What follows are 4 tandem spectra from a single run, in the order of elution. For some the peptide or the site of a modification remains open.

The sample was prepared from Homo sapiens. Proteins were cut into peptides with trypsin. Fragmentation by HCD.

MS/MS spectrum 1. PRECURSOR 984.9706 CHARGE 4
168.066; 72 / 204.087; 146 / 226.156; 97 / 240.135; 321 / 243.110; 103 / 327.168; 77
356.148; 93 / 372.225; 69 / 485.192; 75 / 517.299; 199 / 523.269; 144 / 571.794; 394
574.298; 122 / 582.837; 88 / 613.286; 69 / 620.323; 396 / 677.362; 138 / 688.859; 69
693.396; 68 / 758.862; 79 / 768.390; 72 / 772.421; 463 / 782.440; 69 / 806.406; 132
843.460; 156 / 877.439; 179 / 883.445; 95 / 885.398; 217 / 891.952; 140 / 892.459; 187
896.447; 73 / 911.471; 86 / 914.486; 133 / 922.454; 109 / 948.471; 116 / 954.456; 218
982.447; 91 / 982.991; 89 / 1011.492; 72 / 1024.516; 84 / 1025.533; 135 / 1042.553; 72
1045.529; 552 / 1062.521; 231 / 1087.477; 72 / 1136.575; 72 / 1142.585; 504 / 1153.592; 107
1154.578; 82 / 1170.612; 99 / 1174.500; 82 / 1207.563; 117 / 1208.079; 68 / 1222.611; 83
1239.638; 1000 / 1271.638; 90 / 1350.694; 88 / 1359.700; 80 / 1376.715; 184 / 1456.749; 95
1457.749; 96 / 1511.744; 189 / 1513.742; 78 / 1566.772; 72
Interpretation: EKPKEVAENQQN[Deamidated]QSSDPEEEKGSQPPPAAESQSSLR, speculative, 25%; EKPKEVAENQQNQSSDPEEEKGSQPPPAAESQSSLR picked at isotope +1, speculative, 20%; EKPKEVAENQQNQ[Deamidated]SSDPEEEKGSQPPPAAESQSSLR, speculative, 15%; EKPKEVAENQ[Deamidated]QNQSSDPEEEKGSQPPPAAESQSSLR, speculative, 15%; none of these, speculative, 25%
Fragment ions (best match): internal KP at 226.156, b2-H2O at 240.135, internal NQ at 243.110, internal PEE at 356.148, internal PEEE at 485.192, y10 2+ at 523.269, y11 2+ at 571.794, internal PEEEK at 613.286, y12 2+ at 620.323, y6 at 677.362, b6-H2O at 693.396, b7 at 782.440, y7 at 806.406, y8 at 877.439, y9 at 948.471, b9 at 1025.533, y10 at 1045.529, y20 2+ at 1062.521, b10-NH3 at 1136.575, y11 at 1142.585, b10 at 1153.592, y12-NH3 at 1222.611, y12 at 1239.638, y15 at 1511.744

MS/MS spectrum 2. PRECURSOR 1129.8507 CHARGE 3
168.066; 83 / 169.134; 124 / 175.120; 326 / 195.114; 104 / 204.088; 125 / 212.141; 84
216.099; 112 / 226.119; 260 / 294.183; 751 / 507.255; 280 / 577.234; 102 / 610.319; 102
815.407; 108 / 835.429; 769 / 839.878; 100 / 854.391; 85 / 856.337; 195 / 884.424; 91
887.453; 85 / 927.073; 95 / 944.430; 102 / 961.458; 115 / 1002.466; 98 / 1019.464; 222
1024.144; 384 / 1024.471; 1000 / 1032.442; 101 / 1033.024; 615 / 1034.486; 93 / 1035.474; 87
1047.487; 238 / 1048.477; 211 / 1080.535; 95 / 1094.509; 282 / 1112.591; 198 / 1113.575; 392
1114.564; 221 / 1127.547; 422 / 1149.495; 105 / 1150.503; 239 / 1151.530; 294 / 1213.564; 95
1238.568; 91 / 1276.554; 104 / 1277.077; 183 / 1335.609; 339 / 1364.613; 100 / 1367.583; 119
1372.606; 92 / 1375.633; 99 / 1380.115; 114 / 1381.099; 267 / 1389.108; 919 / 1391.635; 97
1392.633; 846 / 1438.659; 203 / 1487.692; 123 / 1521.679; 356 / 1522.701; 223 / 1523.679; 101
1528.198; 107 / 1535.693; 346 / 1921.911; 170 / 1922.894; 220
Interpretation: TSQPPVPQGEAEEDSQGKEGPSGSGDSQLSASSR picked at isotope +1, good, 90%
Bond coverage: 14 of 33
Protein: General transcription factor 3C polypeptide 1 (GTF3C1, Q12789)
Protein positions: 725-758
Species: Homo sapiens
Fragment ions: y1 at 175.120, internal PPV at 294.183, y5 at 507.255, b6 at 610.319, b8 at 835.429, y20 2+ at 961.458, y11 at 1094.509, y12 at 1151.530, y13 at 1238.568, b26 2+ at 1276.554, y14 at 1335.609, y15-NH3 at 1375.633, y28-H2O 2+ at 1380.115, y28 2+ at 1389.108, y15 at 1392.633, y29 2+ at 1438.659, y16 at 1521.679, y31 2+ at 1535.693, y20 at 1921.911

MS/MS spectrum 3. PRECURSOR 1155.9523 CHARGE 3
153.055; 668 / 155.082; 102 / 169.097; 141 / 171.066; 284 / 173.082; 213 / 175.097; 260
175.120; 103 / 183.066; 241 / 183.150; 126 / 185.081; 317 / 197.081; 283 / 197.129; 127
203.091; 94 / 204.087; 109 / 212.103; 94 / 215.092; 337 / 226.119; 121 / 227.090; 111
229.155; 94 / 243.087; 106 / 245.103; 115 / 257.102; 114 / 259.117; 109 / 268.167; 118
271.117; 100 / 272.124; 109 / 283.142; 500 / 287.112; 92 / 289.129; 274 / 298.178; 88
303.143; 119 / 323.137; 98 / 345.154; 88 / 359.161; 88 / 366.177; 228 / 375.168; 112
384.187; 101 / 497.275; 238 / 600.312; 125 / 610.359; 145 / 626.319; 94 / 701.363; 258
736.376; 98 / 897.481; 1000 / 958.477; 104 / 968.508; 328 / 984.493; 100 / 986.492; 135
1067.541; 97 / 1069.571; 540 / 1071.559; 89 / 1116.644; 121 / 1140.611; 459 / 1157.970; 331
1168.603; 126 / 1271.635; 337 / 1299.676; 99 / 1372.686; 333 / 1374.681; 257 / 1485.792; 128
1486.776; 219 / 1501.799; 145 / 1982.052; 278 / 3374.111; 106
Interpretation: IAPSSSITAEN[Deamidated]VSILPGQTLLTMATAPVTGTTGHK, tentative, 55%; IAPSSSITAENVSILPGQTLLTMATAPVTGTTGHK picked at isotope +1, speculative, 35%
Protein: Retinoblastoma-like protein 1 (RBL1, P28749)
Protein positions: 683-717
Species: Homo sapiens
Fragment ions (best match): internal LPG at 268.167, internal PSS at 272.124, internal PGQ at 283.142, internal PVT at 298.178, internal PSSS at 359.161, internal PGQT at 384.187, internal PGQTL at 497.275, y6 at 600.312, internal PGQTLL at 610.359, y7 at 701.363, y9 at 897.481, y10 at 968.508, y11 at 1069.571, y12 at 1140.611, y13 at 1271.635, y14 at 1372.686, y15 at 1485.792, y20 at 1982.052

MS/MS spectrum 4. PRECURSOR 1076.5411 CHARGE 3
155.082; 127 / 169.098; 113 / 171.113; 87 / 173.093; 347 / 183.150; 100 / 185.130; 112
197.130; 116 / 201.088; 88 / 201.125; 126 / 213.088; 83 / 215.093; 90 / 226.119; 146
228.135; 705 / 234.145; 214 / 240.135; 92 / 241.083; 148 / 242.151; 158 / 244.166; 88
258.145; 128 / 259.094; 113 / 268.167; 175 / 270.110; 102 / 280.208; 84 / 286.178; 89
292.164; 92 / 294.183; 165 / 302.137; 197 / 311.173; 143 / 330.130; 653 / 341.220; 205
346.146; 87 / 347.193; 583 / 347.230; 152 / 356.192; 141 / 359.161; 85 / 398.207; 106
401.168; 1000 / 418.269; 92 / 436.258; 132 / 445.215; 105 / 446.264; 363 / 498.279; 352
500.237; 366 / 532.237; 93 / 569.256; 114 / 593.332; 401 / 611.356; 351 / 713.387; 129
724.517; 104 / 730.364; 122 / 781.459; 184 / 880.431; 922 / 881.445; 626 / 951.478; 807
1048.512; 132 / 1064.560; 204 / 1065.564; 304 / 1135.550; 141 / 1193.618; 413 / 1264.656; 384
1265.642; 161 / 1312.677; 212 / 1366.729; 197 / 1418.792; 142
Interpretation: LNLQSVTEQSSLDDFLATAELAGTEFVAEK picked at isotope +1, speculative, 35%; LNLQSVTEQ[Deamidated]SSLDDFLATAELAGTEFVAEK, speculative, 30%; LNLQ[Deamidated]SVTEQSSLDDFLATAELAGTEFVAEK, speculative, 25%
Protein: Large subunit GTPase 1 homolog (LSG1, Q9H089)
Protein positions: 48-77
Species: Homo sapiens
Fragment ions (best match): b2 at 228.135, internal LAG at 242.151, y2-H2O at 258.145, internal LAT-H2O at 268.167, internal LAT at 286.178, internal TAE at 302.137, b3 at 341.220, y3 at 347.193, internal NLQ at 356.192, y4 at 446.264, y5 at 593.332, y8 at 880.431, y9 at 951.478, y10 at 1064.560, y10 isotope at 1065.564, y11 at 1193.618, y12 at 1264.656